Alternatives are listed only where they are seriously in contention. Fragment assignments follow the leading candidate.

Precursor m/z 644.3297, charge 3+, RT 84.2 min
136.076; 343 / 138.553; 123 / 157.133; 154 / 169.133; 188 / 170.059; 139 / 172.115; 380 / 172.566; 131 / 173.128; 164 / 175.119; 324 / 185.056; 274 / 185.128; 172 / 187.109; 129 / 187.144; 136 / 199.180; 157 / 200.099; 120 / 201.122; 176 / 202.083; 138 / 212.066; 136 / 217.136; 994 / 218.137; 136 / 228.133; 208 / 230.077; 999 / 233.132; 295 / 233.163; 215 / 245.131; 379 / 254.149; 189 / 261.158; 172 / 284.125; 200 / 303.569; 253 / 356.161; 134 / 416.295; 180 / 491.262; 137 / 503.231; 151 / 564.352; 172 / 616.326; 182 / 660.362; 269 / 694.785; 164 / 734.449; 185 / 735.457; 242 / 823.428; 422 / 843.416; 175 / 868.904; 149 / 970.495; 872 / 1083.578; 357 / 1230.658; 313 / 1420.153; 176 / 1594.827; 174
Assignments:
* 136.076 = Imm-Y
* 175.119 = y1
* 202.083 = a2
* 212.066 = b2-H2O
* 230.077 = b2
* 416.295 = y3
* 660.362 = y5
* 823.428 = y6
* 970.495 = y7
* 1083.578 = y8
* 1230.658 = y9
Peptide candidates:
#1 DNVQMLFLFYEDIKR, confident
Formula: C89H135N21O25S
Calculated mass: 1929.9659 Da
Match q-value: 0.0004
Organism: Bos taurus
Measured neutral mass: 1929.967 Da

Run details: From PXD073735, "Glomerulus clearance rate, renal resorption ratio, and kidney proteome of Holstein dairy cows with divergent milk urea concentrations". Sample species: Bos taurus. Sample details: strain: German Holstein; material: kidney cortex and medulla; medium: total mixed ration, 15% crude protein. The protease used was trypsin. The data come from Q Exactive HF.